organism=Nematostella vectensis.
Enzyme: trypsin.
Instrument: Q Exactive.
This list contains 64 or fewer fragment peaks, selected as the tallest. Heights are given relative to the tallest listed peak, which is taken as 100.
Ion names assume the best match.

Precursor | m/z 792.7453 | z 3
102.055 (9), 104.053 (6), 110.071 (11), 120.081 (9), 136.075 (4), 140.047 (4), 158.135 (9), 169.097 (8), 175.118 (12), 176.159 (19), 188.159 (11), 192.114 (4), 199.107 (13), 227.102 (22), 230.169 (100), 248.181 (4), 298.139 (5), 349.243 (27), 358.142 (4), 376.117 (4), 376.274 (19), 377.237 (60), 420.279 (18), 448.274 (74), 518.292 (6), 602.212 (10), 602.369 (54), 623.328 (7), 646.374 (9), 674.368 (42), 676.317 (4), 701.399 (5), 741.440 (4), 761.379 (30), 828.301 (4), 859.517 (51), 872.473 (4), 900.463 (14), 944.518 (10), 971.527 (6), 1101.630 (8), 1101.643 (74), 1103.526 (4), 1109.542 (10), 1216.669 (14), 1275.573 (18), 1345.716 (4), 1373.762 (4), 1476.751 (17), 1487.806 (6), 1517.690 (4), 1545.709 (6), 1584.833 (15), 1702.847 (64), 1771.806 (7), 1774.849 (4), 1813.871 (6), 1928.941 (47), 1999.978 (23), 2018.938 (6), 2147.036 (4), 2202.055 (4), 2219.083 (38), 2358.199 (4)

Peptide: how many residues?
16 residues in total.

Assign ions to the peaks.
imm(E) (102.055) | imm(M) (104.053) | imm(F) (120.081) | internal AP (169.097) | internal PE-CO (199.107) | internal PE (227.102) | whole tag (230.169) | internal APE (298.139) | a1 (349.243) | internal PEM (358.142) | internal MED (376.117) | y1 (376.274) | b1 (377.237) | a2 (420.279) | b2 (448.274) | internal PEMED (602.212) | y3 (602.369) | a4 (646.374) | b4 (674.368) | y4-NH3 (741.440) | y5 (859.517) | a6 (872.473) | b6 (900.463) | y6-NH3 (971.527) | y7 (1101.643) | y8 (1216.669) | b9 (1275.573) | y9 (1345.716) | y10 (1476.751) | b11 (1517.690) | y12 (1702.847) | b13 (1774.849) | y13-H2O (1813.871) | y14 (1928.941) | y15 (1999.978)

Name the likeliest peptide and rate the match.
[+229.1629]-FAPEPEMEDIETRPEK[+229.1629] [very high, 99%]

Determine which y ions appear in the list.
y1, y3, y5, y7, y8, y9, y10, y12, y14 and y15.

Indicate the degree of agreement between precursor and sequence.
Referenced to the computed m/z of 792.7434, the error is +2.4 ppm.

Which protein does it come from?
PDZ domain-containing protein (NEMVEDRAFT_v1g10117, A7SS78), residues 684 to 699.

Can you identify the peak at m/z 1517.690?
You are looking at b11 at m/z 1517.690, which corresponds to the first 11 residues (FAPEPEMEDIE), charge 1+.